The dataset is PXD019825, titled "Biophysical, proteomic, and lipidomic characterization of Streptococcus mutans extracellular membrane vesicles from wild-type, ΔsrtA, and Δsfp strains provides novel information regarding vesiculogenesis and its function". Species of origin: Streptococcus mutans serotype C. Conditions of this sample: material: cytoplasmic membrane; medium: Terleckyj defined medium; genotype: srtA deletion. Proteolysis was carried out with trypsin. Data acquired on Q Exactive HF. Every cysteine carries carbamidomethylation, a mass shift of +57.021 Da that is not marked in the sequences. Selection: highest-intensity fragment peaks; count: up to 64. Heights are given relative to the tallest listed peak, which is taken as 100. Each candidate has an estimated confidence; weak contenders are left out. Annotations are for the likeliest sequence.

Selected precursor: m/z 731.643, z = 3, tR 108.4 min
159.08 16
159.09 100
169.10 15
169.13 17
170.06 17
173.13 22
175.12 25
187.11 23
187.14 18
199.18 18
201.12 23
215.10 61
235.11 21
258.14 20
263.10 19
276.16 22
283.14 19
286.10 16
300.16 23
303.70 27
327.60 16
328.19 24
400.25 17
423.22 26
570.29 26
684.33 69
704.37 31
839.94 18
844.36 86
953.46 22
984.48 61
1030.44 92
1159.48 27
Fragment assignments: 276.16 = y2 +EK | 423.22 = y3 +F | 570.29 = y4 +F | 684.33 = y5 +N | 844.36 = y6 +C | 1030.44 = y7 +W | 1159.48 = y8 +E | 215.10 = b2 +VD | 328.19 = b3 +L | 258.14 = y2-18 | 187.11 = a2 | 159.09 = imm W
Rank 1: VDLADSTCTAEWCNFFEK
Certainty: 90%
Competing matches: none close
Mods: only the fixed ones
Molecular formula: C95H137N23O33S2
Matched intensity: 56%
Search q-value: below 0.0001
From protein: Ribosome biogenesis GTPase A (ylqF, A0AAX1K581)
Observed mass: 2191.907 Da
Residues whose order the peaks leave open: V1-D2, A4-A10, E17-K18